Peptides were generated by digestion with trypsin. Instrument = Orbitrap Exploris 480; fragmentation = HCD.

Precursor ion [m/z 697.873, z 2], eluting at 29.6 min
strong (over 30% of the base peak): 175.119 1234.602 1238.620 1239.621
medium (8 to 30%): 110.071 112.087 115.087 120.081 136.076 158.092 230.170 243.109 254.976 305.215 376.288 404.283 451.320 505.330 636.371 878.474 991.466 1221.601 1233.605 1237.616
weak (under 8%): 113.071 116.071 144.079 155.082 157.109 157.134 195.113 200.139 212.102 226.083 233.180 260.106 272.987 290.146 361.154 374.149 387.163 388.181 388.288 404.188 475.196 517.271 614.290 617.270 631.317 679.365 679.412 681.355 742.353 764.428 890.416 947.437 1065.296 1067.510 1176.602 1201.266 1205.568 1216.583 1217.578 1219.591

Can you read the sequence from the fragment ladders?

Precursor m/z 697.873 at 2+ works out to 1393.731 Da neutral mass.

y ladder (C-terminus first), start = water + proton (19.018):
y1 175.119: +156.101 = R
y2 290.146: +115.027 = D
y3 404.188: +114.042 = N
y4 517.271: +113.083 = L/I
y5 631.317: +114.046 = N
y7 890.416: +259.099 = maybe C + R, or M + Q; order not shown
y8 991.466: +101.050 = T
The last y ion falls 403.27 short of MH+, which corresponds to V with the terminal +304.21

The b series is read from the N-terminus and starts from a proton (1.007):
b1 404.283: +403.276 = V with the terminal +304.21
b2 505.330: +101.047 = T
b3 636.371: +131.041 = M
b4 764.428: +128.057 = Q
b5 878.474: +114.046 = N

Matched peptide: [TMTpro]-VTMQNLNDR. Calculated mass: 1393.731 Da. The masses do not tell L from I, so that choice is not read from the ladders.

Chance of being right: 99%
Ions assigned:
175.12  y1
290.15  y2
404.19  y3
517.27  y4
631.32  y5
890.42  y7
991.47  y8
404.28  b1
505.33  b2
636.37  b3
764.43  b4
878.47  b5
157.11  y1-H2O
158.09  y1-NH3
387.16  y3-NH3
614.29  y5-NH3
742.35  y6-NH3
376.29  a1
361.15  internal TMQ
374.15  internal MQN
475.20  internal TMQN
112.09  R-NH3 immonium
305.22  cleaved tag